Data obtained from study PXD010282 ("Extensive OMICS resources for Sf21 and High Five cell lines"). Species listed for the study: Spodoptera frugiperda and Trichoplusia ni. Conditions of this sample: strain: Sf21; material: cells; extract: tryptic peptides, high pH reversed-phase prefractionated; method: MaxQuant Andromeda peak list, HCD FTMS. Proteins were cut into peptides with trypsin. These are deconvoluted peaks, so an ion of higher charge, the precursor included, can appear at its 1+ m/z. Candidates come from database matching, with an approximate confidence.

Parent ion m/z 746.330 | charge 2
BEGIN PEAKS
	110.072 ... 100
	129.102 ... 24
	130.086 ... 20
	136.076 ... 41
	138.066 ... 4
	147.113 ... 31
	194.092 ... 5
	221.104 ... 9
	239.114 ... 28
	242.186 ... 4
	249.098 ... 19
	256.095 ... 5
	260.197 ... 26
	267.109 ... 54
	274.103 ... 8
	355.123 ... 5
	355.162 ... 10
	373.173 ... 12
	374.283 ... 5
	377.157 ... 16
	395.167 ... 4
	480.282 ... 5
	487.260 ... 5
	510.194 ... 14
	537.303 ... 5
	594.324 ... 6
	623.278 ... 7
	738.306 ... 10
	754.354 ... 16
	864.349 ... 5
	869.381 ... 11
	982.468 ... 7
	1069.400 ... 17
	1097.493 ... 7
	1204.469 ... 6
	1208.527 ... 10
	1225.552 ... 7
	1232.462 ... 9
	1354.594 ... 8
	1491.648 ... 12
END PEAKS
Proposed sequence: HEQDIDC[Carbamidomethyl]GGGYLK
Confidence: confident
Mods: carbamidomethylation on C7; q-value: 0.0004; Observed mass: 1490.645 Da; Residues the ladder does not order: none
Ions assigned: imm(H) (110.07), y1-H2O (129.10), y1-NH3 (130.09), imm(Y) (136.08), y1 (147.11), a2 (239.11), y2-H2O (242.19), b2-H2O (249.10), y2 (260.20), b2 (267.11), b3-H2O (377.16), b3 (395.17), y4 (480.28), b4 (510.19), y5 (537.30), y6 (594.32), b5 (623.28), b6 (738.31), y7 (754.35), y8 (869.38), y9 (982.47), b10 (1069.40), y10 (1097.49), a11 (1204.47), y11-NH3 (1208.53), y11 (1225.55), b11 (1232.46), y12 (1354.59), precursor (1491.65)